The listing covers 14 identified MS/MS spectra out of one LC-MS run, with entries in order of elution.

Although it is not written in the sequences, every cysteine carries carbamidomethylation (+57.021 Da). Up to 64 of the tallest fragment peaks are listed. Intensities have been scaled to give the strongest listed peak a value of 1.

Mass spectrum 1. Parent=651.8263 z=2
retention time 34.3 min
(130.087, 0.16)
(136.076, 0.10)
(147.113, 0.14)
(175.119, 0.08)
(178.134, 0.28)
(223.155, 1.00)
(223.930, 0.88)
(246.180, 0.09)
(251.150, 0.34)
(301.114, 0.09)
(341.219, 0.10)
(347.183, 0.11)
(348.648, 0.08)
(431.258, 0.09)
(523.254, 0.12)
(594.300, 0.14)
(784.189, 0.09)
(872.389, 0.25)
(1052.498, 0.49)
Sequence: HINASAYDNAVK
Estimated confidence: confident, 99%
PTMs: none
Formula: C56H87N17O19
Error: +1.3 ppm
Cleavages seen: 6 of 11
Protein: Signal recognition particle subunit SRP72 (KK1_025187, A0A151SDY4)
Observed mass: 1301.638 Da
Peaks accounted for: 130.087: y1-NH3; 136.076: imm(Y); 147.113: y1; 223.155: a2; 246.180: y2; 251.150: b2; 301.114: int. DNA; 347.183: b3-H2O; 431.258: y4; 523.254: b5; 594.300: b6; 872.389: b8; 1052.498: y10

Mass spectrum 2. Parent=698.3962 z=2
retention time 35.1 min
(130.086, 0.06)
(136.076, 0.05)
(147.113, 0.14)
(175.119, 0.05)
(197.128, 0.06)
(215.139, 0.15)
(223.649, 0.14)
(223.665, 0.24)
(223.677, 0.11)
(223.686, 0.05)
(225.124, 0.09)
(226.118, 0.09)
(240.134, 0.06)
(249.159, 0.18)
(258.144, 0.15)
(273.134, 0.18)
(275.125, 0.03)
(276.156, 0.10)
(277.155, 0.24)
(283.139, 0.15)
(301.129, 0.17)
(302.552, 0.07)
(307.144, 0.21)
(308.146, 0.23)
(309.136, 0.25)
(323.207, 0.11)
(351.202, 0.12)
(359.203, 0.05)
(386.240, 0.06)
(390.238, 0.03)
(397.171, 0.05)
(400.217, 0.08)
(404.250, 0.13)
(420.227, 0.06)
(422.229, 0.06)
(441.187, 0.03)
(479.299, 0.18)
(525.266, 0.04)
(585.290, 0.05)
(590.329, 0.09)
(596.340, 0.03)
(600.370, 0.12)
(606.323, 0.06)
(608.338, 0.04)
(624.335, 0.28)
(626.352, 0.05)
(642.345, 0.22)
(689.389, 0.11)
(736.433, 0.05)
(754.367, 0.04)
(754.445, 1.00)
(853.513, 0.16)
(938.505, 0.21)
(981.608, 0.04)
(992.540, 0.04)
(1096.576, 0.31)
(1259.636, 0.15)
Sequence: ELGDKVPGPVKEK
Estimated confidence: confident, 99%
PTMs: none
Formula: C62H106N16O20
Error: +0.7 ppm
Cleavages seen: 7 of 12
Protein: Stromal 70 kDa heat shock-related protein, chloroplastic (KK1_017786, A0A151T835)
Observed mass: 1394.778 Da
Peaks accounted for: 130.086: y1-NH3; 147.113: y1; 197.128: int. VP; 215.139: a2; 225.124: b2-H2O; 258.144: y2-H2O; 276.156: y2; 351.202: int. VPGP; 386.240: y3-H2O; 397.171: b4-H2O; 400.217: int. GDKV; 404.250: y3; 479.299: int. PGPVK; 525.266: b5-H2O; 600.370: y5; 608.338: int. PGPVKE; 624.335: b6-H2O; 642.345: b6; 689.389: p-H2O++; 736.433: y7-H2O; 754.445: y7; 853.513: y8; 981.608: y9; 992.540: b10

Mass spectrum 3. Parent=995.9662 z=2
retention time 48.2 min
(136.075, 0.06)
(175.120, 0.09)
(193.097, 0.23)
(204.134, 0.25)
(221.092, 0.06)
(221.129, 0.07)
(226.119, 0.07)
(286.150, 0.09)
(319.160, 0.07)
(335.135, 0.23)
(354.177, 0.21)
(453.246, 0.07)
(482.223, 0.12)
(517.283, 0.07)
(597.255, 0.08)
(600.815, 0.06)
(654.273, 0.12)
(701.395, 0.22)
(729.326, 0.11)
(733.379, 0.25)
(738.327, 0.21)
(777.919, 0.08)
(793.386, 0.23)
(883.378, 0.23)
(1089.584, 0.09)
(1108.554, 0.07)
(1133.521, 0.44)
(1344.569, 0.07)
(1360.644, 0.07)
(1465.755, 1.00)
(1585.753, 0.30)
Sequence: GYNAPQQVHLTQGDYDGK
Estimated confidence: confident, 99%
PTMs: none
Formula: C86H127N25O30
Error: -0.1 ppm
Cleavages seen: 11 of 17
Protein: Purple acid phosphatase (KK1_003579, A0A151SR68)
Observed mass: 1989.918 Da
Peaks accounted for: 136.075: imm(Y); 193.097: a2; 204.134: y2; 221.092: b2; 226.119: int. PQ; 319.160: y3; 335.135: b3; 354.177: int. PQQ; 453.246: int. PQQV; 482.223: y4; 597.255: y5; 654.273: y6; 793.386: y14++; 883.378: y8; 1108.554: b10; 1133.521: y10; 1360.644: y12; 1585.753: y14

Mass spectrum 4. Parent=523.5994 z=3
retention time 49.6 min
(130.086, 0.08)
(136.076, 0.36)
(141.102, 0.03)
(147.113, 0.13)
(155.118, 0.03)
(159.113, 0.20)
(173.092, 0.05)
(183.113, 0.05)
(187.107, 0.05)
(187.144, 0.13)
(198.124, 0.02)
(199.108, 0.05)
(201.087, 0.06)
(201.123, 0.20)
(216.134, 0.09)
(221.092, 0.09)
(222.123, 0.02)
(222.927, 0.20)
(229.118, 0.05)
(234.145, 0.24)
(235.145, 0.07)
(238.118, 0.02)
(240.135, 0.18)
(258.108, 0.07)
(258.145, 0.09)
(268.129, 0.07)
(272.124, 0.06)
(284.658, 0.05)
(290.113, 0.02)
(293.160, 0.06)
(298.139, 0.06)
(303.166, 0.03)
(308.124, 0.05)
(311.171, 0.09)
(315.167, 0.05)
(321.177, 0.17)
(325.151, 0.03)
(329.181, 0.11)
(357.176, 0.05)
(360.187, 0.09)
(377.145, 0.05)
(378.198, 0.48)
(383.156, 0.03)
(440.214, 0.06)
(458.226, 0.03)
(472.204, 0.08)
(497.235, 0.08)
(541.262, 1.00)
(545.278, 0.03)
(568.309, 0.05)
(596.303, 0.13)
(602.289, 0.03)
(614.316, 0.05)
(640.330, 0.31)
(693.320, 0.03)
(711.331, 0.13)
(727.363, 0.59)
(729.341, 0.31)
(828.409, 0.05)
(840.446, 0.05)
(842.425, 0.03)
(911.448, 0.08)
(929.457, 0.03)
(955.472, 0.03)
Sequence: EKAEGVDLSVYGSSK
Estimated confidence: confident, 99%
PTMs: none
Formula: C67H109N17O26
Error: +2.2 ppm
Cleavages seen: 12 of 14
Protein: GDP-mannose 3,5-epimerase 2 (KK1_011074, A0A151TXQ6)
Observed mass: 1567.776 Da
Peaks accounted for: 130.086: y1-NH3; 136.076: imm(Y); 147.113: y1; 159.113: int. SV-CO; 173.092: int. AE-CO; 183.113: int. LS-H2O; 187.107: int. SV; 201.087: int. AE; 201.123: int. LS; 216.134: y2-H2O; 221.092: int. YG; 229.118: int. DL; 234.145: y2; 240.135: b2-H2O; 258.108: int. AEG; 258.145: b2; 272.124: int. GVD; 290.113: int. YGS-H2O; 303.166: y3-H2O; 308.124: int. YGS; 311.171: b3-H2O; 321.177: y3; 329.181: b3; 357.176: int. AEGV; 360.187: y4-H2O; 378.198: y4; 440.214: b4-H2O; 458.226: b4; 497.235: b5-H2O; 541.262: y5; 596.303: b11++; 614.316: b6; 640.330: y6; 711.331: b7-H2O; 727.363: y7; 729.341: b7; 840.446: y8; 842.425: b8; 911.448: b9-H2O; 929.457: b9; 955.472: y9

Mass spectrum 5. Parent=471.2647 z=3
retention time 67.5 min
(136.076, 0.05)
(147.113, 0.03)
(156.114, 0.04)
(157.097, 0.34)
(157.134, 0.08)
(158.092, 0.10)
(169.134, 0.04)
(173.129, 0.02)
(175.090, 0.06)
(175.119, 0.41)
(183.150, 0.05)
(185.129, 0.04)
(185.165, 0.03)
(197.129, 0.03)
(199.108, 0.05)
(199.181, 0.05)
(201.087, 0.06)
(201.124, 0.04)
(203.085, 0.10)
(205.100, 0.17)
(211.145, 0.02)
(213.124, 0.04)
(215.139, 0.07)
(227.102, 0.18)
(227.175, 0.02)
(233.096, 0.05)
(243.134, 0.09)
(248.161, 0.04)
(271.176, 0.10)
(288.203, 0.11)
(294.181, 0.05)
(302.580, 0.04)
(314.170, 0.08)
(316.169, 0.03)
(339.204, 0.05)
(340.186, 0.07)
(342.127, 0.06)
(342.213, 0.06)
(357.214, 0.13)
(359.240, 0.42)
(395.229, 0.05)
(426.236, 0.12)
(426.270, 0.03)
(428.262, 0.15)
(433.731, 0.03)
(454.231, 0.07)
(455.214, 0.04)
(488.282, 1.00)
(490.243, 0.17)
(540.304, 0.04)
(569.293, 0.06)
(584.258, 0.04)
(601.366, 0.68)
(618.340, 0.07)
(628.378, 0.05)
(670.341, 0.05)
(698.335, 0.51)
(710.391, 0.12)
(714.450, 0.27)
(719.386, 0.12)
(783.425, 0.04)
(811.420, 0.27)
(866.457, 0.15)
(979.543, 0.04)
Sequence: KVEDPELLEAIR
Estimated confidence: confident, 99%
PTMs: none
Formula: C62H106N16O21
Error: +0.3 ppm
Cleavages seen: 8 of 11
Protein: ACT domain-containing protein ACR (KK1_027807, A0A151S6M1)
Observed mass: 1410.772 Da
Peaks accounted for: 157.134: int. AI-CO; 158.092: y1-NH3; 175.119: y1; 185.129: int. AI; 199.108: int. PE-CO; 199.181: int. LL-CO; 201.087: int. EA; 211.145: b2-NH3; 215.139: int. EL-CO; 227.102: int. PE; 227.175: int. LL; 243.134: int. EL; 271.176: y2-NH3; 288.203: y2; 314.170: int. LEA; 339.204: b3-H2O; 340.186: b3-NH3; 342.127: int. EDP; 342.213: y3-NH3; 357.214: b3; 359.240: y3; 454.231: b4-H2O; 455.214: b4-NH3; 488.282: y4; 569.293: b5; 601.366: y5; 670.341: a6; 698.335: b6; 714.450: y6; 783.425: a7; 811.420: b7
Likely also present: TMAMIFTKPSMR, 3+, precursor 471.91. Ions: 233.096: b2; 490.243: y4; 618.340: y5; 719.386: y6; 866.457: y7; 979.543: y8

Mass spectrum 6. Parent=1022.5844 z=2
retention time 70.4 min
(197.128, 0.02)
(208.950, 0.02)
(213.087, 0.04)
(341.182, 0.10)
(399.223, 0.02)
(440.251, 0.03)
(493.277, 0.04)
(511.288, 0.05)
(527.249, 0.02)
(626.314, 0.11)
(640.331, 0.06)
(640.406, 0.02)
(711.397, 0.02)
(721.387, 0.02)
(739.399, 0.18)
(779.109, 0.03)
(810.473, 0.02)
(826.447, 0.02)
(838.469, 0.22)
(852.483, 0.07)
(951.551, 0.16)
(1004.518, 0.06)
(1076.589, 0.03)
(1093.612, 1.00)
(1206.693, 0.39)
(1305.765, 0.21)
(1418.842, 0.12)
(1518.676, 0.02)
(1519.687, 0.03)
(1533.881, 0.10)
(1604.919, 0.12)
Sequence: VPDKADLVIPVATVSGVHAR
Estimated confidence: probable, 90%
PTMs: none
Formula: C91H154N26O27
Error: +3.2 ppm
Cleavages seen: 8 of 19
Protein: FHA domain-containing protein At4g14490 family (KK1_034187, A0A151RP70)
Observed mass: 2043.154 Da
Peaks accounted for: 197.128: b2; 213.087: int. PD; 341.182: int. PDK; 399.223: int. ADLV; 440.251: b4; 493.277: b5-H2O; 511.288: b5; 527.249: int. PDKAD; 626.314: b6; 640.331: int. PDKADL; 721.387: b7-H2O; 739.399: b7; 810.473: a8; 826.447: y8; 838.469: b8; 951.551: b9; 1076.589: y11-NH3; 1093.612: y11; 1206.693: y12; 1305.765: y13; 1533.881: y15; 1604.919: y16

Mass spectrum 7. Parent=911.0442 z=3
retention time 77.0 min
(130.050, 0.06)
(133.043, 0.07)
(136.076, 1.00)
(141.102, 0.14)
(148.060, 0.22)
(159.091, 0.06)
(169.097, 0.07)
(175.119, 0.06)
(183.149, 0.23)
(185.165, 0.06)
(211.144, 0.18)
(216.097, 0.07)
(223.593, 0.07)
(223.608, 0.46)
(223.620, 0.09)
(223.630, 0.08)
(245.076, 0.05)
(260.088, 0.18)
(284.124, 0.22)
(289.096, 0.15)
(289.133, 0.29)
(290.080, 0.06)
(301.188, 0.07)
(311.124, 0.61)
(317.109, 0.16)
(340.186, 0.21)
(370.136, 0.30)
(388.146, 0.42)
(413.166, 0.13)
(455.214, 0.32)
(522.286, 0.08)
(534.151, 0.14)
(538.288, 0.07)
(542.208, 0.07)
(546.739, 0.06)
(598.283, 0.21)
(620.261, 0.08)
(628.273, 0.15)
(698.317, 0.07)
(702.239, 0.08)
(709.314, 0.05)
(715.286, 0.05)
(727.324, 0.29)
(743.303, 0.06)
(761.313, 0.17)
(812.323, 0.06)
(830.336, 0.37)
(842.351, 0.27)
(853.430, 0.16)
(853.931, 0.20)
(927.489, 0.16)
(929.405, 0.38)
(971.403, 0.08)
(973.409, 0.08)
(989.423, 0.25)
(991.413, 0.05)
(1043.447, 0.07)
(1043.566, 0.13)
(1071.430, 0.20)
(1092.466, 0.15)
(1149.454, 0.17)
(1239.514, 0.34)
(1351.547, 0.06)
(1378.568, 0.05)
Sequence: AGSGDPLEDFCQTNPADEECKVYE
Estimated confidence: confident, 99%
PTMs: only the fixed ones
Formula: C113H167N29O46S2
Error: +1.7 ppm
Cleavages seen: 14 of 23
Protein: Glyceraldehyde-3-phosphate dehydrogenase (KK1_019487, A0A151TCW6)
Observed mass: 2730.111 Da
Peaks accounted for: 130.050: y1-H2O; 133.043: imm(C(cam)); 136.076: imm(Y); 141.102: int. PA-CO; 148.060: y1; 169.097: int. PA; 183.149: int. PL-CO; 211.144: int. PL; 216.097: b3; 245.076: int. ED; 260.088: int. SGD; 284.124: int. PAD; 289.096: int. CQ; 289.133: int. CK; 290.080: int. EC; 311.124: y2; 317.109: int. GSGD; 340.186: int. PLE; 370.136: b5-H2O; 388.146: b5; 413.166: int. PADE; 455.214: int. DPLE; 534.151: int. DEEC; 538.288: y4; 542.208: int. PADEE; 598.283: b7; 620.261: y10++; 698.317: y5; 702.239: int. PADEEC; 709.314: b8-H2O; 727.324: b8; 842.351: b9; 971.403: b10-H2O; 989.423: b10; 1071.430: y8; 1149.454: b11; 1239.514: y10; 1378.568: b13

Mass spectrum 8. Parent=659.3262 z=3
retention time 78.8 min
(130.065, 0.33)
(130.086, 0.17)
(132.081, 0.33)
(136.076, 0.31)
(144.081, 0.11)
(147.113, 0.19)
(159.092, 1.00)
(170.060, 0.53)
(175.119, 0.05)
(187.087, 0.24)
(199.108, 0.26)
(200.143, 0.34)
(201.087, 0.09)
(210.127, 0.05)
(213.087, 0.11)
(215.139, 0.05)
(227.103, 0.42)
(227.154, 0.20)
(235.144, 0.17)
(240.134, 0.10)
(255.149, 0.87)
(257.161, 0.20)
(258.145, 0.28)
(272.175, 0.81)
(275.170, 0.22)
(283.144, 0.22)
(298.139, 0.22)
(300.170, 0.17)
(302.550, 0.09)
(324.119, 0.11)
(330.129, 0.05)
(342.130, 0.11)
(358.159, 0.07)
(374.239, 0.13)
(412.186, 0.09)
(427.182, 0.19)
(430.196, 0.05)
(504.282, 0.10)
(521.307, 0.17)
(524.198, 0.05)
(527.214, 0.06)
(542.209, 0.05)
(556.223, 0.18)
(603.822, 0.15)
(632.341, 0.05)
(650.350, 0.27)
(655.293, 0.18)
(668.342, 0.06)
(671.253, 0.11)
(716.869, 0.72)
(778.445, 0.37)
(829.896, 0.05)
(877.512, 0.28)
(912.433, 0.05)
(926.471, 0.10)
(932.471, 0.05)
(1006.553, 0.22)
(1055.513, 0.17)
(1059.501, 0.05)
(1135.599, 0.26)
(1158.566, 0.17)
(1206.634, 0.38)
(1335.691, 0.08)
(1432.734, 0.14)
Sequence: WLEDPEAEEVKEFVQK
Estimated confidence: confident, 99%
PTMs: none
Formula: C90H134N20O30
Error: -0.4 ppm
Cleavages seen: 13 of 15
Protein: Prolyl endopeptidase (KK1_011994, A0A151TFA2)
Observed mass: 1974.957 Da
Peaks accounted for: 130.086: y1-NH3; 147.113: y1; 159.092: imm(W); 199.108: int. PE-CO; 201.087: int. EA; 213.087: int. DP; 227.103: int. PE; 257.161: y2-H2O; 258.145: y2-NH3; 272.175: a2; 275.170: y2; 298.139: int. PEA; 300.170: b2; 324.119: int. EDP-H2O; 330.129: int. EAE; 342.130: int. EDP; 358.159: int. LED; 374.239: y3; 427.182: int. PEAE; 504.282: y4-NH3; 521.307: y4; 556.223: int. PEAEE; 603.822: y10++; 632.341: y5-H2O; 650.350: y5; 655.293: int. PEAEEV; 668.342: y11++; 716.869: y12++; 778.445: y6; 829.896: y14-H2O++; 877.512: y7; 1006.553: y8; 1135.599: y9; 1206.634: y10; 1432.734: y12

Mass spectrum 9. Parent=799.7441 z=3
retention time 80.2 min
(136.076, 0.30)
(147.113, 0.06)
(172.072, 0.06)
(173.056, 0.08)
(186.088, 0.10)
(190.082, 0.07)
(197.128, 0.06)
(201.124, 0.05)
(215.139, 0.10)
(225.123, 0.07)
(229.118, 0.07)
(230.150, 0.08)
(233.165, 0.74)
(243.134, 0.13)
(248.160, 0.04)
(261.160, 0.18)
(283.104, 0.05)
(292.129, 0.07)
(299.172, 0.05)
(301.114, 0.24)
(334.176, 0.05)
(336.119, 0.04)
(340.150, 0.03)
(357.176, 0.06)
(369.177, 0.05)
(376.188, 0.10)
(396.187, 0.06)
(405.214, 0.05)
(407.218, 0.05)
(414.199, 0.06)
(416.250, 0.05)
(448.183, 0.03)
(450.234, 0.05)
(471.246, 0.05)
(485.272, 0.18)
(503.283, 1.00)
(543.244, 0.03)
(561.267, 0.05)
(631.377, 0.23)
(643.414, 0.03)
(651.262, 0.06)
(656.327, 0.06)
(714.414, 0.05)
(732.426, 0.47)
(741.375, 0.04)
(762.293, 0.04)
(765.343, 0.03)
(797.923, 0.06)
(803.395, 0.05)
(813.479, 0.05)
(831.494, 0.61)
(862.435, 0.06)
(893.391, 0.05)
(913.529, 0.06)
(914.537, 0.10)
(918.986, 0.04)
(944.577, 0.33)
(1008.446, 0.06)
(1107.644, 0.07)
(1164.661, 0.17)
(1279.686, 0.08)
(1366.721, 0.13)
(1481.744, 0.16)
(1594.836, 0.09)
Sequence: FLDGQLELDSDGYIVTKPGTTK
Estimated confidence: confident, 99%
PTMs: none
Formula: C107H169N25O37
Error: -0.3 ppm
Cleavages seen: 17 of 21
Observed mass: 2396.210 Da
Peaks accounted for: 136.076: imm(Y); 147.113: y1; 173.056: int. DG; 186.088: int. GQ; 201.124: int. VT; 215.139: int. LE-CO; 225.123: int. LE-H2O; 229.118: int. LD; 230.150: y2-H2O; 233.165: a2; 243.134: int. LE; 248.160: y2; 261.160: b2; 299.172: int. GQL; 301.114: int. DGQ; 334.176: int. GYI; 336.119: int. DGY; 357.176: int. PGTT; 376.188: b3; 414.199: int. LDGQ; 416.250: y8++; 471.246: int. LELD; 485.272: y5-H2O; 503.283: y5; 561.267: b5; 631.377: y6; 714.414: y7-H2O; 732.426: y7; 741.375: y14++; 797.923: y15++; 803.395: b7; 813.479: y8-H2O; 831.494: y8; 862.435: y16++; 918.986: y17++; 944.577: y9; 1107.644: y10; 1164.661: y11; 1279.686: y12; 1366.721: y13; 1481.744: y14; 1594.836: y15

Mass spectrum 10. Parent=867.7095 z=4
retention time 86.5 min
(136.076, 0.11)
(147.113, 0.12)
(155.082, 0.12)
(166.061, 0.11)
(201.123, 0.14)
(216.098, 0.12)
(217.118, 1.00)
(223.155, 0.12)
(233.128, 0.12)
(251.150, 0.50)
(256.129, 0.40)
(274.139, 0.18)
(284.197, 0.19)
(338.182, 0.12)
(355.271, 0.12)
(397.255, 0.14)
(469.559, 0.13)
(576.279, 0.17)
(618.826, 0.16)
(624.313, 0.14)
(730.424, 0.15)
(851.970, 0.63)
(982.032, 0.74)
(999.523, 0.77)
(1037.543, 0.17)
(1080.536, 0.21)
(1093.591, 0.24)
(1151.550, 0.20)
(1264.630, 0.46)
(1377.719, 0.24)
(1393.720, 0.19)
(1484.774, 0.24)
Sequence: LGLVECVNHELLQPYPVLHEKPGDYVAHIK
Estimated confidence: probable, 90%
PTMs: only the fixed ones
Formula: C159H247N41O44S
Error: +0.5 ppm
Cleavages seen: 11 of 29
Observed mass: 3466.809 Da
Peaks accounted for: 136.076: imm(Y); 147.113: y1; 155.082: int. PG; 223.155: int. LH-CO; 251.150: int. LH; 284.197: b3; 397.255: y3; 576.279: b10++; 624.313: b11-NH3++; 730.424: y6; 851.970: y15++; 982.032: y17++; 999.523: y9; 1037.543: y18-NH3++; 1093.591: y19-H2O++; 1151.550: b10; 1264.630: b11; 1377.719: b12; 1393.720: y12

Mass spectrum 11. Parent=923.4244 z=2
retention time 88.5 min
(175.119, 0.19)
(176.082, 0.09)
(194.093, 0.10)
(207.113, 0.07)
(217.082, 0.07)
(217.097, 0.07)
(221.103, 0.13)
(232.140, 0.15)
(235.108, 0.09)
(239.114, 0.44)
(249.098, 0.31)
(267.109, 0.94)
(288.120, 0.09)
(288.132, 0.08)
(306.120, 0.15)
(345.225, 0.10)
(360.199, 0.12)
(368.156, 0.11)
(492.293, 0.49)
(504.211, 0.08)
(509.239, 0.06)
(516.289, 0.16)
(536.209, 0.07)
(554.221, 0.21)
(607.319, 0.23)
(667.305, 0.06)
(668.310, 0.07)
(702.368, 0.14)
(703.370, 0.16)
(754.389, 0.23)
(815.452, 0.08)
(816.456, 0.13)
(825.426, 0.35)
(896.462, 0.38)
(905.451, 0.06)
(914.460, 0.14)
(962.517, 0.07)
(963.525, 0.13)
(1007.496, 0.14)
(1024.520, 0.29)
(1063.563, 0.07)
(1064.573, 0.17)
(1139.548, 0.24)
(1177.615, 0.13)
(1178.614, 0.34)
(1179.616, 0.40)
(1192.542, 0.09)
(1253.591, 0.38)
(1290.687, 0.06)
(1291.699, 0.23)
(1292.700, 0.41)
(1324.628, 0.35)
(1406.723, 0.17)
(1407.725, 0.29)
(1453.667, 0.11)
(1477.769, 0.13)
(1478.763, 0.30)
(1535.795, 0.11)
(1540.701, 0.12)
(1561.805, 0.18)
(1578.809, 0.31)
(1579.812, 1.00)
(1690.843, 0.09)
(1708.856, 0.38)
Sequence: ASFSEANDQAAFDFLGR
Estimated confidence: confident, 99%
PTMs: none
Formula: C81H116N22O28
Error: +0.7 ppm
Cleavages seen: 14 of 16
Protein: Allene oxide synthase (KK1_031410, A0A151RWW6)
Observed mass: 1844.834 Da
Peaks accounted for: 175.119: y1; 232.140: y2; 288.120: int. SEA; 288.132: b3-H2O; 345.225: y3; 492.293: y4; 504.211: b5-H2O; 607.319: y5; 754.389: y6; 825.426: y7; 896.462: y8; 1007.496: y9-NH3; 1024.520: y9; 1139.548: y10; 1253.591: y11; 1324.628: y12; 1453.667: y13; 1540.701: y14
Likely also present: HETADINTFLWGVANR, 2+, precursor 922.46. Ions: 267.109: b2; 360.199: y3; 368.156: b3; 516.289: y5; 554.221: b5; 667.305: b6; 702.368: y6; 815.452: y7; 962.517: y8; 1063.563: y9; 1177.615: y10; 1290.687: y11

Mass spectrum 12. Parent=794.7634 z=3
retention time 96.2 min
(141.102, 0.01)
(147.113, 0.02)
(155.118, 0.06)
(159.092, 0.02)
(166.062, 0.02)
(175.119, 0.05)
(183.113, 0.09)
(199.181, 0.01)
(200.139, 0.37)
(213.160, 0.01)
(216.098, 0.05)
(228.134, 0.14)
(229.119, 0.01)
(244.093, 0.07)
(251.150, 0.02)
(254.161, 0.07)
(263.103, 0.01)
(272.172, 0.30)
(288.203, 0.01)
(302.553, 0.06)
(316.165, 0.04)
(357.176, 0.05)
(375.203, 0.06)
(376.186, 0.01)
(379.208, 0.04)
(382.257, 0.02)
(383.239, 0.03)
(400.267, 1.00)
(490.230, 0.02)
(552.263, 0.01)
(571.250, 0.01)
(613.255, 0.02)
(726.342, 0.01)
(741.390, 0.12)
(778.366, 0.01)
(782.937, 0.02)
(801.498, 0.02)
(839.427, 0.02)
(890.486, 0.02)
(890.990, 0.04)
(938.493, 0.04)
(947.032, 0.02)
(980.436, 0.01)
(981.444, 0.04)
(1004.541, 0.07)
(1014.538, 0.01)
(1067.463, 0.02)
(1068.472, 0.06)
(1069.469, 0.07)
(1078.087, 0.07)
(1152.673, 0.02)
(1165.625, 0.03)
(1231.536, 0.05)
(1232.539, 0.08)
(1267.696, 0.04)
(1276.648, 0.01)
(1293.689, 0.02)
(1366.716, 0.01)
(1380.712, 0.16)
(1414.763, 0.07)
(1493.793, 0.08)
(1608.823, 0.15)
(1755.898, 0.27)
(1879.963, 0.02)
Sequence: NLFDLSQNIVLIRDPEDPRK
Estimated confidence: probable, 90%
PTMs: none
Formula: C105H172N30O33
Error: -0.8 ppm
Cleavages seen: 8 of 19
Protein: 4-alpha-glucanotransferase (KK1_018699, A0A151TAL8)
Observed mass: 2381.268 Da
Peaks accounted for: 147.113: y1; 200.139: a2; 213.160: int. IV; 216.098: int. SQ; 228.134: b2; 229.119: int. DL; 254.161: int. PR; 263.103: int. FD; 375.203: b3; 376.186: int. LFD; 382.257: y3-H2O; 383.239: y3-NH3; 400.267: y3; 490.230: b4; 741.390: y6; 782.937: y13++; 890.486: y15++; 890.990: y15++ M+1; 947.032: y16++; 1004.541: y17++; 1078.087: y18++

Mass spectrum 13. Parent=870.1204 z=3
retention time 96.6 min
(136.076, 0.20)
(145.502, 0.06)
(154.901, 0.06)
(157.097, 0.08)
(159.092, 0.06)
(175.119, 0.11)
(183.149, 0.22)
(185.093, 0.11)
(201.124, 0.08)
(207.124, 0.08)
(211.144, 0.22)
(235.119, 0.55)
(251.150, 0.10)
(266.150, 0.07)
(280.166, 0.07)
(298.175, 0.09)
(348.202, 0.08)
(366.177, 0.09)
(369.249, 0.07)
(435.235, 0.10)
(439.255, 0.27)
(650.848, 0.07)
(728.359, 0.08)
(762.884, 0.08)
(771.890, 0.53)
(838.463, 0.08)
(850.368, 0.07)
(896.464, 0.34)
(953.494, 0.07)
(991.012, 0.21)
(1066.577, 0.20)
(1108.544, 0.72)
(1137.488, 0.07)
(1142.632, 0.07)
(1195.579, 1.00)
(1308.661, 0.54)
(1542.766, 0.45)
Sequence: LPSVSGSPIIDPHLSPDGSMLAYVR
Estimated confidence: probable, 90%
PTMs: none
Formula: C116H186N30O36S
Error: +1.0 ppm
Cleavages seen: 10 of 24
Protein: Dipeptidyl peptidase 8 (KK1_030307, A0A151RZQ1)
Observed mass: 2607.339 Da
Peaks accounted for: 136.076: imm(Y); 157.097: int. PS-CO; 175.119: y1; 183.149: a2; 185.093: int. PS; 201.124: int. LS; 207.124: int. PH-CO; 211.144: b2; 235.119: int. PH; 251.150: int. HL; 280.166: b3-H2O; 298.175: b3; 348.202: int. PHL; 435.235: int. PHLS; 439.255: int. PIID; 650.848: b13++; 762.884: y14-H2O++; 771.890: y14++; 838.463: b9; 896.464: y8; 991.012: y18++; 1066.577: b11; 1108.544: y10; 1195.579: y11; 1308.661: y12; 1542.766: y14

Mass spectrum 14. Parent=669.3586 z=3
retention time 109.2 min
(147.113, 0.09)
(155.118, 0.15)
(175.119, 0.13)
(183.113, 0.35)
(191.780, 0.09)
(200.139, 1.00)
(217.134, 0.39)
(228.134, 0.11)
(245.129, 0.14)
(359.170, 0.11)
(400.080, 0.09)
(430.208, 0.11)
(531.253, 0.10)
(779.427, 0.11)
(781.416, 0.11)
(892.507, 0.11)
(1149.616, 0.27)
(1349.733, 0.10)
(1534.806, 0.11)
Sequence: NLPFNATVEQLEEVFKK
Estimated confidence: probable, 90%
PTMs: none
Formula: C92H144N22O28
Error: +1.0 ppm
Cleavages seen: 7 of 16
Protein: Ras GTPase-activating protein-binding protein 1 (KK1_002949, A0A151SPE4)
Observed mass: 2005.054 Da
Peaks accounted for: 147.113: y1; 200.139: a2; 217.134: int. PF-CO; 228.134: b2; 245.129: int. PF; 359.170: int. PFN; 430.208: int. PFNA; 531.253: int. PFNAT; 779.427: y6; 892.507: y7; 1149.616: y9; 1349.733: y11; 1534.806: y13

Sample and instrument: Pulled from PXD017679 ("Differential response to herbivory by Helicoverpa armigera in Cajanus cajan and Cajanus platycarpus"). The sample analysed here came from Cajanus cajan. Leaf protein extraction, FASP digestion with trypsin, C18 stage-tip cleanup, LC-MS/MS on Q Exactive HF. Sample details: material: leaf. Digest: trypsin. The mass spectrometer was Q Exactive HF.